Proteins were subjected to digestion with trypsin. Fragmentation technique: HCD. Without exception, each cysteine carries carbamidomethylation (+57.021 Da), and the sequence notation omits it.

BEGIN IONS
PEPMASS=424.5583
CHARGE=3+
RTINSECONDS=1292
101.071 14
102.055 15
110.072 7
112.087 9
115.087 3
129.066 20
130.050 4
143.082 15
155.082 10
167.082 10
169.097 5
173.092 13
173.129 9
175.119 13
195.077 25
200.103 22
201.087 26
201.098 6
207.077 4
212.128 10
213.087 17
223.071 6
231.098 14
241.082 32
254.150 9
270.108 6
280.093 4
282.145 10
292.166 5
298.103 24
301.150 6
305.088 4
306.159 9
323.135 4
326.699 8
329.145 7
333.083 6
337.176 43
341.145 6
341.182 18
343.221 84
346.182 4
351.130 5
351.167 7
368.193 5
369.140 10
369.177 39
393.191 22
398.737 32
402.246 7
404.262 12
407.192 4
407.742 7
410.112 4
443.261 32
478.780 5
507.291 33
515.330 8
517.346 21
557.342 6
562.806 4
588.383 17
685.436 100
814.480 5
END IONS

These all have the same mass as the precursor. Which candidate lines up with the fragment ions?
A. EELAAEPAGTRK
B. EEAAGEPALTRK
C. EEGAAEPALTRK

Option C. Counting the matched b and y ions gives 2 for A, 8 for B and 10 for C.

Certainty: confident
Peaks accounted for:
mz,ion
685.44,y6
343.22,y6++
369.18,int(AAEP)
507.29,y10++
443.26,y8++
398.74,y7-H2O++
241.08,b2-H2O
201.09,int(AE)
298.10,b3-H2O
200.10,int(GAA)
517.35,y4
129.07,int(GA)
588.38,y5
143.08,int(AA)
102.06,a1
101.07,int(GA-CO)
231.10,a2
173.09,int(AE-CO)
404.26,y3
369.14,b4-H2O
112.09,immonium R-NH3
329.15,int(EGAA)
407.74,y7++
814.48,y7
478.78,y9++
169.10,int(PA)
562.81,y11-H2O++
115.09,int(AA-CO)